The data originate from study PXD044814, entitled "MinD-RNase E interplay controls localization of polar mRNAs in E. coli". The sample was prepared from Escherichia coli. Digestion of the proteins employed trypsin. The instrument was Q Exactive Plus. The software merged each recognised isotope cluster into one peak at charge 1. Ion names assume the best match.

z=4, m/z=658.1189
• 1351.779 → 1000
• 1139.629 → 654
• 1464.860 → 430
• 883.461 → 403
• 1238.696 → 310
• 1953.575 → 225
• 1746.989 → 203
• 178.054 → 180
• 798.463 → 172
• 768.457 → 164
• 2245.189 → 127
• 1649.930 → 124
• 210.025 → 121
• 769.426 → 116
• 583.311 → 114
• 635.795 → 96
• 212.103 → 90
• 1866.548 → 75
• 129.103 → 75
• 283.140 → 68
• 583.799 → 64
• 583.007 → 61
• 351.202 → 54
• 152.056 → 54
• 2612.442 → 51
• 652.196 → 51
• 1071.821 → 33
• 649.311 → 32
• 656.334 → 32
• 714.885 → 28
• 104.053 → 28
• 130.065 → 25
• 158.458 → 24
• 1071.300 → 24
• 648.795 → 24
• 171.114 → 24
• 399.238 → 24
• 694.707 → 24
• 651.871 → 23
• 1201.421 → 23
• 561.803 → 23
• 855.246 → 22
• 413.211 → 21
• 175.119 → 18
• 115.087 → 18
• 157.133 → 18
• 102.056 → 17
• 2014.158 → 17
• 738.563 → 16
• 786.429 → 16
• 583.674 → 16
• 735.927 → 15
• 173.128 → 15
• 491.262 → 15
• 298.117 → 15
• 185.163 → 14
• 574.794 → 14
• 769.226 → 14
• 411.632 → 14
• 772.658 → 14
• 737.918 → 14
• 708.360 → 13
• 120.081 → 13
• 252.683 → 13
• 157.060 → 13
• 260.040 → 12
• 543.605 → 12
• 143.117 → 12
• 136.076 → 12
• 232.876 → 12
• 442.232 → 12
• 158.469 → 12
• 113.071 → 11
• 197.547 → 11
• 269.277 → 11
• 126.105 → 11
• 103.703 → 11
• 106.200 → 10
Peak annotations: 102.056 = imm. E, 143.117 = internal GL-CO, 171.114 = internal GL, 175.119 = y1, 212.103 = internal NP, 283.140 = internal PNA, 413.211 = internal QQGV, 442.232 = b8^2+, 561.803 = y10-NH3^2+, 574.794 = b11-NH3^2+, 583.007 = y16^3+, 583.311 = b11^2+, 656.334 = b6, 768.457 = y14^2+, 769.426 = b7, 883.461 = b8, 1139.629 = y10, 1238.696 = y11, 1351.779 = y12, 1464.860 = y13, 1649.930 = y15, 1746.989 = y16
Peptide call: ARLEEGLNPNAILVPQQGVTRTPR
ID confidence: probable
Mods: none | Calculated mass: 2628.4460 Da | Share of listed intensity explained: 65% | Bonds covered: 10 of 23 | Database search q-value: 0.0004 | From protein: Multidrug efflux pump subunit AcrA (acrA, P0AE07) | Residues: 295-318